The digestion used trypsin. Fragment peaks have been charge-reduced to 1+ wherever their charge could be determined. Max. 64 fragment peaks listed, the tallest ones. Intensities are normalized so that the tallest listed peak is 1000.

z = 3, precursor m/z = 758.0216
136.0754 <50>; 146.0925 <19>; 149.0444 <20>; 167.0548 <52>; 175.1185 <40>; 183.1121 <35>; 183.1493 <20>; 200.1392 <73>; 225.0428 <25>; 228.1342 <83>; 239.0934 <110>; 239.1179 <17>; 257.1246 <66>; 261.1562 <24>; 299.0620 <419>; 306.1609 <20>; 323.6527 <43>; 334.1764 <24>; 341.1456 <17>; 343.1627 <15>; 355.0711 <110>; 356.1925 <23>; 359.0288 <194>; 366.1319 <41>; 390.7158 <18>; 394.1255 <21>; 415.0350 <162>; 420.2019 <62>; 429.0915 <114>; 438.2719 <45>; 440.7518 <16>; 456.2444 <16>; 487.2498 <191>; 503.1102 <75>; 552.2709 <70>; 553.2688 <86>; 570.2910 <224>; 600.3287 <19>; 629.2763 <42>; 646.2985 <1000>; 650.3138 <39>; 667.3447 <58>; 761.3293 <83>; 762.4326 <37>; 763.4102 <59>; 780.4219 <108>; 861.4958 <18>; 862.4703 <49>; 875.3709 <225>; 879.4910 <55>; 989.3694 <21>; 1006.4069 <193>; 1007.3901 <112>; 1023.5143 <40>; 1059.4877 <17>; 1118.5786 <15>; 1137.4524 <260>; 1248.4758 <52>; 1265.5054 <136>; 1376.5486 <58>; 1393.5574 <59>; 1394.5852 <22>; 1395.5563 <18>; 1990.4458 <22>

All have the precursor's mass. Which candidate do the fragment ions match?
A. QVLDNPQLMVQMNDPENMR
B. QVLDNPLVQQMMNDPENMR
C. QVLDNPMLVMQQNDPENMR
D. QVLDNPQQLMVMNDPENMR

QVLDNPLVQQMMNDPENMR, listed as B.

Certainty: confident
Fragment assignments:
646.2985  y5
1137.4524  y9
875.3709  y7
570.2910  b5
1006.4069  y8
1265.5054  y10
780.4219  b7
553.2688  b5-NH3
761.3293  y6
228.1342  b2
200.1392  a2
552.2709  b5-H2O
257.1246  internal-QQ
420.2019  y3
1393.5574  y11
763.4102  b7-NH3
1376.5486  y11-NH3
667.3447  b6
879.4910  b8
1248.4758  y10-NH3
862.4703  b8-NH3
438.2719  internal-PLVQ
323.6527  y5++
629.2763  y5-NH3
175.1185  y1
650.3138  b6-NH3
356.1925  internal-VQQ
989.3694  y8-NH3
306.1609  y2
861.4958  b8-H2O
341.1456  internal-PEN
456.2444  b4
1118.5786  b10-NH3
343.1627  internal-LDN